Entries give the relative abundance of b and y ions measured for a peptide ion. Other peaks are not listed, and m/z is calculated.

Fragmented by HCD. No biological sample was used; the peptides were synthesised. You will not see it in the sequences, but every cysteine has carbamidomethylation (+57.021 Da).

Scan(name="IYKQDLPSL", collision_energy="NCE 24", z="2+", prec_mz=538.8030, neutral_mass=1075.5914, peak_list=[(132.102,9,"y1"),(219.134,8,"y2"),(277.155,20,"b2"),(316.187,100,"y3"),(381.213,3,"b6^2"),(405.250,2,"b3"),(429.271,7,"y4"),(429.740,12,"b7^2"),(473.256,16,"b8^2"),(482.261,3,"y8^2"),(533.308,4,"b4"),(648.335,15,"b5"),(672.356,3,"y6"),(761.419,83,"b6"),(800.451,65,"y7"),(858.472,4,"b7"),(945.504,15,"b8"),(963.515,34,"y8")])

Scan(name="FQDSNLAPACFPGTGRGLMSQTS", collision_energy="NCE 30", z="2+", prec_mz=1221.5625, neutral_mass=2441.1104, peak_list=[(276.134,17,"b2"),(391.161,11,"b3"),(478.193,4,"b4"),(592.236,4,"b5"),(705.320,10,"b6"),(776.357,11,"b7"),(833.887,3,"y16^2"),(879.435,2,"y8"),(936.457,7,"y9"),(944.447,3,"b9"),(1037.504,3,"y10"),(1094.526,4,"y11"),(1191.579,49,"y12"),(1338.647,16,"y13"),(1498.678,9,"y14"),(1569.715,3,"y15"),(1666.768,100,"y16"),(1719.791,2,"b16"),(1737.805,22,"y17"),(1850.889,3,"y18"),(1964.932,1,"y19")])

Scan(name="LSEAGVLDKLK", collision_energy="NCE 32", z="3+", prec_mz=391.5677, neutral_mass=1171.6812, peak_list=[(147.113,78,"y1"),(201.123,42,"b2"),(260.197,45,"y2"),(308.705,8,"y5^2"),(358.239,4,"y6^2"),(386.750,12,"y7^2"),(388.292,45,"y3"),(422.269,22,"y8^2"),(503.319,63,"y4"),(530.306,21,"y10^2"),(616.403,100,"y5"),(670.377,39,"b7"),(715.471,18,"y6"),(772.493,70,"y7"),(843.530,75,"y8")])